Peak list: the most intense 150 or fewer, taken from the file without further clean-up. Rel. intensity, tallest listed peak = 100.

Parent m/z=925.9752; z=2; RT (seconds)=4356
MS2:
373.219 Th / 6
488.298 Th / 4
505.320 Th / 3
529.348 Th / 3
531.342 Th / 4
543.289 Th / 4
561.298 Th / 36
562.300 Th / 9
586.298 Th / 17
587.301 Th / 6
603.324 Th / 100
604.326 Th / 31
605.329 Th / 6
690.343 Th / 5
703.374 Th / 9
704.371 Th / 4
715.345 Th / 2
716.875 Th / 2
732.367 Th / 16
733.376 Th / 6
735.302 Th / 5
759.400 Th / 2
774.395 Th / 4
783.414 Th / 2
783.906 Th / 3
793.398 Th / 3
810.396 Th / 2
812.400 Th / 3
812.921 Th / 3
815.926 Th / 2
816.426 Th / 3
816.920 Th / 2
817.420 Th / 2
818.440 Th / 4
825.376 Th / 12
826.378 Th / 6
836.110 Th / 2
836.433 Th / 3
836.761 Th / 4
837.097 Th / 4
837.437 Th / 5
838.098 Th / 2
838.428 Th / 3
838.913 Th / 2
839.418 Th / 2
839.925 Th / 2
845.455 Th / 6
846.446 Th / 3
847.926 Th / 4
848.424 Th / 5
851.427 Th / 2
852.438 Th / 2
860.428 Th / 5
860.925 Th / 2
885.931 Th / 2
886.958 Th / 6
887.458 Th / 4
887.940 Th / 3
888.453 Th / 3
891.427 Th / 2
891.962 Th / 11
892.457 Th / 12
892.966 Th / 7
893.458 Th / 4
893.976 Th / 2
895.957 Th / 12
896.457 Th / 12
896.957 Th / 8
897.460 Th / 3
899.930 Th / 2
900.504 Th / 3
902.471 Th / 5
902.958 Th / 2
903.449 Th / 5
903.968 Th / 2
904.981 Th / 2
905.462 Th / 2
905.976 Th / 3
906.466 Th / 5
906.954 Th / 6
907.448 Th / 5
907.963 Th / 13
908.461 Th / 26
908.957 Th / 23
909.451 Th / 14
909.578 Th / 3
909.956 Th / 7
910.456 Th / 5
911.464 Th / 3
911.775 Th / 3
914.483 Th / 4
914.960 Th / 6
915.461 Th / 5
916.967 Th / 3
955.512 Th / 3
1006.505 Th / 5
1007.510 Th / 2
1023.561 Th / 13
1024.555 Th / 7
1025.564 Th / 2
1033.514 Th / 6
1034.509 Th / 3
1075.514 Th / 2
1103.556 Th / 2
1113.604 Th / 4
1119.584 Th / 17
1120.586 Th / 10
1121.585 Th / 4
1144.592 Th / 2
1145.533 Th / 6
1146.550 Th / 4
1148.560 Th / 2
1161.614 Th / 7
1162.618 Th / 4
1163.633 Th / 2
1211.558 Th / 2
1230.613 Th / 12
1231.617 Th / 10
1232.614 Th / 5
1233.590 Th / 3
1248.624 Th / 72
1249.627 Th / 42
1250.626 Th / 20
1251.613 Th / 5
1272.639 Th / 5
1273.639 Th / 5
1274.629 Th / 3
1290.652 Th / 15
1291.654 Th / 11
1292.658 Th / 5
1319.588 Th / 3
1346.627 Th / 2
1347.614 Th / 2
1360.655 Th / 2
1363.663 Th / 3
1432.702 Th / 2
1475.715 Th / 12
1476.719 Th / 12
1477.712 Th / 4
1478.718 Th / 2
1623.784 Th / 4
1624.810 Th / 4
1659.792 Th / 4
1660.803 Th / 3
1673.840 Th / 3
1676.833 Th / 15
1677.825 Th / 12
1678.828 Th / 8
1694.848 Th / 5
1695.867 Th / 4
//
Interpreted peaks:
561.298  y_5
690.343  y_6
818.440  y_7
1006.505  y_9
1119.584  y_10
1248.624  y_11
1363.663  y_12
1476.719  y_13
1623.784  y_14
812.400  y_14^2
1694.848  y_15
847.926  y_15^2
488.298  b_4
603.324  b_5
732.367  b_6
845.455  b_7
902.471  b_8
1033.514  b_9
1161.614  b_10
1290.652  b_11
774.395  b_14^2
1676.833  b_15
838.913  b_15^2
543.289  y_5-H2O
1230.613  y_11-H2O
1346.627  y_12-NH3
586.298  b_5-NH3
715.345  b_6-NH3
1144.592  b_10-NH3
1272.639  b_11-H2O
1273.639  b_11-NH3
1360.655  b_12-NH3
1659.792  b_15-NH3
704.371  a_6
916.967  p-H2O^2
562.300  y_5 13C
587.301  b_5-NH3 13C
604.326  b_5 13C
605.329  b_5 13C2
733.376  b_6 13C
839.418  b_15^2 13C
839.925  b_15^2 13C2
848.424  y_15^2 13C
1007.510  y_9 13C
1034.509  b_9 13C
1120.586  y_10 13C
1121.585  y_10 13C2
1162.618  b_10 13C
1231.617  y_11-H2O 13C
1232.614  y_11-H2O 13C2
1249.627  y_11 13C
1250.626  y_11 13C2
1291.654  b_11 13C
1292.658  b_11 13C2
1477.712  y_13 13C
1478.718  y_13 13C2
1660.803  b_15-NH3 13C
1677.825  b_15 13C
1678.828  b_15 13C2
Best candidate: RAFLDELGMKESGLER
Confidence in the match: very high
Precursor mass error: +0.1 ppm; Share of listed intensity explained: 59%; Backbone bonds with an ion: 13 of 15; Measured neutral mass: 1849.936 Da; Order not fixed by the main ion series: S12-L14

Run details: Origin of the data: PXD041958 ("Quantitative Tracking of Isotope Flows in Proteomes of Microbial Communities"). The sample: organism: acid mine drainage microbial community; material: biofilm; time: time point 0; setting: laboratory bioreactor, 40 °C, aerobic. Digestion of the proteins employed trypsin. Instrument: LTQ Orbitrap Velos; fragmentation: CID.